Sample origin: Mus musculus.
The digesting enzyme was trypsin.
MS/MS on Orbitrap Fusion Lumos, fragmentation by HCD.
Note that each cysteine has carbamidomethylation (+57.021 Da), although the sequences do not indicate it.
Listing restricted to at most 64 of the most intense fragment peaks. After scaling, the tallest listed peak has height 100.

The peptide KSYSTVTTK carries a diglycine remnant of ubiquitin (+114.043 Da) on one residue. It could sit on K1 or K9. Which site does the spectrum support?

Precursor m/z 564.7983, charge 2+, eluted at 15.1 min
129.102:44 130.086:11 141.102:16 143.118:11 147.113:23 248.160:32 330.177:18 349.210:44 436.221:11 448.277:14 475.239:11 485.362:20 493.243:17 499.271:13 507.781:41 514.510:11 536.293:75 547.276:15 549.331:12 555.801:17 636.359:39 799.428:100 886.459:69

The peptide is K(+114.04)SYSTVTTK, with the modification on K1. The assignment to K1 agrees with y3 at 349.210, y7 at 799.428 and y8 at 886.459, while the assignment to K9 does not.

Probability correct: 0.99
Peak identities:
ion	m/z
y1	147.113
y2	248.160
y3	349.210
y4	448.277
y5	549.331
y6	636.359
y7	799.428
y8	886.459
b2	330.177
b3	493.243
y1-H2O	129.102
y1-NH3	130.086
b3-H2O	475.239
parent-H2O++	555.801